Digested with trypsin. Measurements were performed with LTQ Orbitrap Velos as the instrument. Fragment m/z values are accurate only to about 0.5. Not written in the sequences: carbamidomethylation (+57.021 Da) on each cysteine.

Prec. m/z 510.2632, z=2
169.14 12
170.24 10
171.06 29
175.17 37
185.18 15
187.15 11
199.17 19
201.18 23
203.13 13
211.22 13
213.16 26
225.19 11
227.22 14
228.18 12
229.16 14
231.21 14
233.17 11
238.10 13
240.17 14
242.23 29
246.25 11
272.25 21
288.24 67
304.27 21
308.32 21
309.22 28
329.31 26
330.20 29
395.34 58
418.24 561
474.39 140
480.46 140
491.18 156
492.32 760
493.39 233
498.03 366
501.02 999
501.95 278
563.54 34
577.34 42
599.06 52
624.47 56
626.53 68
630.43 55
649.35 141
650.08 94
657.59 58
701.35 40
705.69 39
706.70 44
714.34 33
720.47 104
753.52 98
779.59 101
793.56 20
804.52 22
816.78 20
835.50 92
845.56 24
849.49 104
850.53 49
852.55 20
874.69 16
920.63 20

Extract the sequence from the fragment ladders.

The 2+ precursor at m/z 510.2632 corresponds to a neutral mass of 1018.512 Da.

y ladder, starting at 19.018 for water plus a proton, read from the C-terminus:
y1 175.17: +156.15 = R
y2 288.24: +113.07 = L/I
y(n) 649.35: +361.11 = residues not identified by this step
y(n) 720.47: +71.12 = A
y(n) 849.49: +129.02 = E
y(n) 920.63: +71.14 = A
Last y -> MH+ (whole peptide): 98.89 = V

Reading the b ions from the N-terminus, with a proton (1.007) as the start:
b2 171.06: +170.05 = tentatively A + V, or G + L/I, order unknown
b(n) 845.56: +674.50 = residues not identified by this step
End of the b ladder to MH+ - H2O: 155.95 = R

Combined: VAEA<gap 361.11>LR. These steps give only the mass of each gap. Leu and Ile weigh the same, so both are written L.

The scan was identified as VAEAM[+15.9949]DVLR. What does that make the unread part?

M[+15.9949]DV weighs 361.131, for the gap of 361.11.
The peptide's calculated mass is 1018.512 Da.

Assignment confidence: 99%
Ions assigned: parent-H2O(2+) (501.02), y5 (649.35), y7 (849.49), y6 (720.47), y2 (288.24), y7 isotope (850.53), y1 (175.17), b7-H2O (714.34), b2 (171.06), b8 (845.56), a3 (272.25), y8 (920.63)